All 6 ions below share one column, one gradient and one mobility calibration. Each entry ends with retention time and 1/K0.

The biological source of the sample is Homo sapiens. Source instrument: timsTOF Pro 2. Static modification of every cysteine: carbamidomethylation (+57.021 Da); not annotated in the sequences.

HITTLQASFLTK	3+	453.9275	33.4	0.763
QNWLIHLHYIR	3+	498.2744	36.8	0.776
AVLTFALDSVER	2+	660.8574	42.4	0.921
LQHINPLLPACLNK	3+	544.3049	35.9	0.759
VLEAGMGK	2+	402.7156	18.6	0.712
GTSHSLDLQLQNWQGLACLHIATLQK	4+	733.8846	45.4	0.938